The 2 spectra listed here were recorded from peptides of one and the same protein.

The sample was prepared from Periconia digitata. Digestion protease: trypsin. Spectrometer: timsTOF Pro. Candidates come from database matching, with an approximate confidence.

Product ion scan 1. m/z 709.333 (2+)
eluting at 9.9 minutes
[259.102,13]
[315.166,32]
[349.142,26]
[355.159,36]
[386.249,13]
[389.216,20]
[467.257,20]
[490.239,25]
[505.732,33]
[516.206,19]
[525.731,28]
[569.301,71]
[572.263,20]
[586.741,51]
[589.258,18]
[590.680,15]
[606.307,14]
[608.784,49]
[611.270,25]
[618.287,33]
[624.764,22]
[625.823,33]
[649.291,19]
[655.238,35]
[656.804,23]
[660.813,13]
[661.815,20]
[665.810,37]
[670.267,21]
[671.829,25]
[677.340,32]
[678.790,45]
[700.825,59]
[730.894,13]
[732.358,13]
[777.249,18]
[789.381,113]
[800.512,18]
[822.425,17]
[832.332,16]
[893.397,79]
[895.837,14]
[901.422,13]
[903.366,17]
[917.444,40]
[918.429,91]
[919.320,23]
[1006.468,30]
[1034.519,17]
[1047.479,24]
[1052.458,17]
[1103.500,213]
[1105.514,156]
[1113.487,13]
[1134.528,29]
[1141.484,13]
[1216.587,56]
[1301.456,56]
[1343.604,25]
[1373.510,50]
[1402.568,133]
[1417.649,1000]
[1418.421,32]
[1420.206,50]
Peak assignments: {"315.17": "b3", "355.16": "b4-NH3", "569.30": "y5", "586.74": "b11^2", "608.78": "y11^2", "611.27": "b6-H2O", "656.80": "y12-H2O^2", "665.81": "y12^2", "700.83": "prec-NH3^2", "732.36": "y6", "789.38": "y7", "832.33": "b8-NH3", "901.42": "y8-NH3", "918.43": "y8", "1103.50": "y10", "1216.59": "y11", "1417.65": "prec"}
Possible sequences:
1. SNIGQEGYEGHVK, 99%

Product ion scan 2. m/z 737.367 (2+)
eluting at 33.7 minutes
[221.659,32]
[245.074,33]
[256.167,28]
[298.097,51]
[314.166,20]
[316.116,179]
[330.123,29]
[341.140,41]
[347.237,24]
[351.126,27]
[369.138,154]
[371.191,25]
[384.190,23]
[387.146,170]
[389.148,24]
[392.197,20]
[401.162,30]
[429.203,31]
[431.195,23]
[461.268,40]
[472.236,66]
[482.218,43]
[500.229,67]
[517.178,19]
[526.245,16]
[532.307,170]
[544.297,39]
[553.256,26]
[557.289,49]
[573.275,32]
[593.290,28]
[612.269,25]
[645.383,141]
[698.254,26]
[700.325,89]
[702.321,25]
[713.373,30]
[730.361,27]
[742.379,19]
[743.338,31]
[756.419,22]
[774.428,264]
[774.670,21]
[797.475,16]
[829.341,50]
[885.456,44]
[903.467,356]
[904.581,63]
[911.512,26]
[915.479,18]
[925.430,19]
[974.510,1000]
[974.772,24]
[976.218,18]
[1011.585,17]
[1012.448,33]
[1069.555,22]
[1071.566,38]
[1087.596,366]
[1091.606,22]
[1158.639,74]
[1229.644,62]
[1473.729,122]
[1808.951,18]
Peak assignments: {"245.07": "b2", "298.10": "b3-H2O", "314.17": "internal LAE", "316.12": "b3", "369.14": "b4-H2O", "371.19": "internal DAAL", "387.15": "b4", "461.27": "y4", "472.24": "a5", "482.22": "b5-H2O", "500.23": "b5", "532.31": "y5", "544.30": "y10^2", "553.26": "b6-H2O", "645.38": "y6", "700.33": "b7", "756.42": "y7-H2O", "774.43": "y7", "829.34": "b8", "885.46": "y8-H2O", "903.47": "y8", "974.51": "y9", "1087.60": "y10", "1158.64": "y11", "1229.64": "y12", "1473.73": "prec"}
Possible sequences:
1. EDAALAEELANSIK, 99%

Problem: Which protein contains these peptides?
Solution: anthranilate synthase (PDIGIT_LOCUS1301, A0A9W4U308).

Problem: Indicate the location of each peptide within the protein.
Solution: SNIGQEGYEGHVK (228-240), EDAALAEELANSIK (327-340).

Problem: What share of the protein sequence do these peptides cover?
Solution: Sequence coverage is 5% (27 of 521 residues).